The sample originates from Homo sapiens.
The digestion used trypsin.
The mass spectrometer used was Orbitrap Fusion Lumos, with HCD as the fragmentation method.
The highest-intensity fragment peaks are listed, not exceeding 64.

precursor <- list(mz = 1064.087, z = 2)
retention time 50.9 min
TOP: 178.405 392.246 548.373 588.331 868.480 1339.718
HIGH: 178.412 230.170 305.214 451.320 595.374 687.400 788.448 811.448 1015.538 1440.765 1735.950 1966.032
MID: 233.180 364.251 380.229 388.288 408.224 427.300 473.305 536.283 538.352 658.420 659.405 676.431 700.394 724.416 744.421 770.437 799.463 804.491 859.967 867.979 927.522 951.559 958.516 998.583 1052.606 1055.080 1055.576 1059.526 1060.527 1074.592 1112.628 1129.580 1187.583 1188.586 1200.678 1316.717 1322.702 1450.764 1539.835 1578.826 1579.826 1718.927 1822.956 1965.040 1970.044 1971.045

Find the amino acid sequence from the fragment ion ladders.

The neutral mass is 2126.159 Da for the 2+ precursor at m/z 1064.087.

y series | from C-terminus | start H2O + H+ (19.018):
y1 451.320: +432.302 = K(+304.21)
y2 538.352: +87.032 = S
y3 595.374: +57.022 = G
y4 724.416: +129.042 = E
y5 811.448: +87.032 = S
y6 958.516: +147.068 = F
y7 1015.538: +57.022 = G
y8 1129.580: +114.042 = N
y10 1339.718: +210.138 = a gap that could be L/I + P
y11 1440.765: +101.047 = T
y12 1539.835: +99.070 = V
Gap from the last y ion to MH+: 587.33 = a gap that could be P + W, after taking off the terminal +304.21

The b ions, taken from the N-terminus, build up from a proton (1.007):
b2 473.305: +472.298 = a gap that could be A + P, after taking off the terminal +304.21
b3 588.331: +115.026 = D
b4 687.400: +99.069 = V
b5 788.448: +101.048 = T
b7 998.583: +210.135 = a gap that could be L/I + P
b8 1112.628: +114.045 = N
b10 1316.717: +204.089 = a gap that could be F + G

That gives (472.298 Da)DVT(210.135 Da)NGFSEGSK(+304.21); these steps do not settle the rest.

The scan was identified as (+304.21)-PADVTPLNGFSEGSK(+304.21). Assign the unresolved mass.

(+304.21)-PA accounts for the 472.298 gap (calc. 472.297).
PL accounts for the 210.135 gap (calc. 210.137).
The whole peptide comes to 2126.150 Da, against 2126.159 measured.

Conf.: 0.99
Interpreted peaks: 451.320: y1, 538.352: y2, 595.374: y3, 724.416: y4, 811.448: y5, 958.516: y6, 1015.538: y7, 1129.580: y8, 1339.718: y10, 1440.765: y11, 1539.835: y12, 473.305: b2, 588.331: b3, 687.400: b4, 788.448: b5, 998.583: b7, 1112.628: b8, 1316.717: b10, 1322.702: y10-NH3, 770.437: b5-H2O, 659.405: a4, 1055.080: p-H2O++, 1055.576: p-NH3++, 305.214: tag ion